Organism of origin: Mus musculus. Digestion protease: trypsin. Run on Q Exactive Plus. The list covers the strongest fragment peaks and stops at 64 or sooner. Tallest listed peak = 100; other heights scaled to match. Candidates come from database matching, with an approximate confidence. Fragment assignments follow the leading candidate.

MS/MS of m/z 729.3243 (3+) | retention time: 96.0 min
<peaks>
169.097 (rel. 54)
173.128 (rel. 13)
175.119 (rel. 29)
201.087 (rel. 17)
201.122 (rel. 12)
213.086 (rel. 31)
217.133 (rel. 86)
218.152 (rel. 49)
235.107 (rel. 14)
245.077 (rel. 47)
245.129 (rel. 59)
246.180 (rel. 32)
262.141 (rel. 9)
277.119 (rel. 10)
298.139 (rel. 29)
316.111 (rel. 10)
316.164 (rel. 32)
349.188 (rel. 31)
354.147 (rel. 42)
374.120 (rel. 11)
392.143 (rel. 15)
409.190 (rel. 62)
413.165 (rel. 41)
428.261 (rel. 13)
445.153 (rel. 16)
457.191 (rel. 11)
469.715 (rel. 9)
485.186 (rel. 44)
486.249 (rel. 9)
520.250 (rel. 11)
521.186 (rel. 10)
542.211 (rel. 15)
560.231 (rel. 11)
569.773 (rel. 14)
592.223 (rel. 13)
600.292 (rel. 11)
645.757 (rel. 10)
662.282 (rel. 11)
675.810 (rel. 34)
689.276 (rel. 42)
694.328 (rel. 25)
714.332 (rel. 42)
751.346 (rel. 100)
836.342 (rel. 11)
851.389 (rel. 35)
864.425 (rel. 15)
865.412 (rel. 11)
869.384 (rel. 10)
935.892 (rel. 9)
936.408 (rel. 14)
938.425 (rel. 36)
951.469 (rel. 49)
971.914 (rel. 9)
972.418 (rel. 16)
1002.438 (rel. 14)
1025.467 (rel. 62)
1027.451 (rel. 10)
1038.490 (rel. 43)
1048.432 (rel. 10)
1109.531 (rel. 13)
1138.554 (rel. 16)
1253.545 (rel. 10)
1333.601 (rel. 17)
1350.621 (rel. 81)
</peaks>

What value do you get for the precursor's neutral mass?
Neutral mass: 2184.951 Da; formula: (m/z − 1.00728) × 3.

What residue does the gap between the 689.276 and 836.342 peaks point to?
The peaks are 147.066 apart, matching phenylalanine (F) with residue mass 147.068.

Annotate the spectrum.
217.133 a2, 1350.621 y12, 1025.467 y9, 245.129 b2, 169.097 int PA, 218.152 y2, 245.077 int ED, 714.332 y6, 689.276 b6, 413.165 int PAED, 938.425 y8, 851.389 y7, 675.810 y12^2, 316.164 b3, 213.086 int PD, 349.188 y3, 298.139 int PAE, 201.087 int AE, 1333.601 y12-NH3, 1138.554 y10, 445.153 int AEDE, 392.143 int DEF, 542.211 int PAEDE, 569.773 y10^2, 201.122 y2-NH3, 374.120 int EDE, 600.292 y5, 836.342 b7, 560.231 b5, 1253.545 y11, 1048.432 b9, 316.111 int AED, 521.186 int EDEF, 277.119 int EF, 935.892 y16^2, 486.249 y4, 469.715 y8^2

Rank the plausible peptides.
FPAEDEFPDLSSHNNHMAK
Probability correct: 99%

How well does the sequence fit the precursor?
That is an error of -1.1 ppm, since the calculated m/z is 729.3251.

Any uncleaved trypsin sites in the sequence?
Missed sites: 0.